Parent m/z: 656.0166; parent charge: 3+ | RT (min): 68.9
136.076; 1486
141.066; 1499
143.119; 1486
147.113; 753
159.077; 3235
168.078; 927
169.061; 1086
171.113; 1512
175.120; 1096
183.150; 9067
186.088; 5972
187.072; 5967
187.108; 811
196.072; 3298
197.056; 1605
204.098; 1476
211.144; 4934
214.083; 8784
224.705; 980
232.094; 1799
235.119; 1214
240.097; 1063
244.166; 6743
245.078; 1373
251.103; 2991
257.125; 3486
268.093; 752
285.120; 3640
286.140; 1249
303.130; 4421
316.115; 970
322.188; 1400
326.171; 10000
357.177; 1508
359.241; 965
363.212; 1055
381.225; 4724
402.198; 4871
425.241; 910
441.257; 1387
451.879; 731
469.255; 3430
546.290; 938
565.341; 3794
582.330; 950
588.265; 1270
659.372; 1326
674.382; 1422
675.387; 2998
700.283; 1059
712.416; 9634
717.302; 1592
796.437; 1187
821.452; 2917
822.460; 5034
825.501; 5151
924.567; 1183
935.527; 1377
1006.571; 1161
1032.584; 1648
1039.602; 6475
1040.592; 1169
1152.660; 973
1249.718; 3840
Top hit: [Carbamidomethyl]-SSAVADEPIDVLFALHPK
Confidence: 75%
Competing matches: anything else [25%]
Fragment annotation: PID internal at 326.171, y6 at 712.416, PI-28 internal at 183.150, b2-18 at 214.083, y2 at 244.166, y9 at 1039.602, AD internal at 187.072, y7 at 825.501, PI internal at 211.144, b4 at 402.198, y3 at 381.225, b3 at 303.130, y11 at 1249.718, y5 at 565.341, b3-18 at 285.120, FALH internal at 469.255, SA internal at 159.077, b2 at 232.094, b7 at 717.302, AV internal at 171.113, AVAD internal at 357.177, SA-18 internal at 141.066, AV-28 internal at 143.119, a2 at 204.098, ALH internal at 322.188, DE internal at 245.078, b6 at 588.265, VAD internal at 286.140, HP internal at 235.119, y8 at 924.567, y3-18 at 363.212, y10 at 1152.660, ADE internal at 316.115, PIDV internal at 425.241, y1 at 147.113

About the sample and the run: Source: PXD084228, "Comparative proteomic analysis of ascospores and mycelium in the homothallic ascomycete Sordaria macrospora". Taxonomy: Sordaria macrospora. Sample details: genotype: wild type; medium: SWG medium. Protein cleavage by trypsin. Instrument = Q Exactive HF; fragmentation = HCD.